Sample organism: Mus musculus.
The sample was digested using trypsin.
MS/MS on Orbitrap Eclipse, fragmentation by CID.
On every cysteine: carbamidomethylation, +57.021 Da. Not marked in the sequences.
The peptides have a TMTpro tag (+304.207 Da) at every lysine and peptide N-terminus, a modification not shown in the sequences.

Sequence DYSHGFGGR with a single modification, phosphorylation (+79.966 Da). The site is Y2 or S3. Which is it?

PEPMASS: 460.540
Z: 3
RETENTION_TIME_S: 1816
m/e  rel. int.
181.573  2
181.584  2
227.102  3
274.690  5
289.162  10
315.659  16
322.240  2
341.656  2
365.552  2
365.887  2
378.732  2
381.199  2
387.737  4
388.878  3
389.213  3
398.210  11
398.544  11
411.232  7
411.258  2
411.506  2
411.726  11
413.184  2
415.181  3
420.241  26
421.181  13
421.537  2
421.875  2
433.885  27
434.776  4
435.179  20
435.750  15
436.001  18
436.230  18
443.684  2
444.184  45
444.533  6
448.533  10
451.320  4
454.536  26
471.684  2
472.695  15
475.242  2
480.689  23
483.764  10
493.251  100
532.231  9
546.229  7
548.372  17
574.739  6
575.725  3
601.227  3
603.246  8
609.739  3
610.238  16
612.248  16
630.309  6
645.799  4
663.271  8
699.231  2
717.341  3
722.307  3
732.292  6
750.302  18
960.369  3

Supporting ion data: b2+ at 663.271 and y7+ at 717.341. Fit: Y2, not S3. So it is Y2: DY[+79.9663]SHGFGGR.

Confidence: 99%
Identified fragments:
m/z 493.251: y5+
m/z 444.184: b4++
m/z 454.536: p-H2O+++
m/z 420.241: b1+
m/z 480.689: y8++
m/z 435.179: b4-H2O++
m/z 436.230: y4+
m/z 750.302: b3+
m/z 315.659: y6++
m/z 472.695: b5++
m/z 289.162: y3+
m/z 663.271: b2+
m/z 603.246: b8++
m/z 546.229: b6++
m/z 732.292: b3-H2O+
m/z 574.739: b7++
m/z 630.309: y6+
m/z 722.307: a3+
m/z 960.369: y8+
m/z 717.341: y7+
m/z 471.684: y8-H2O++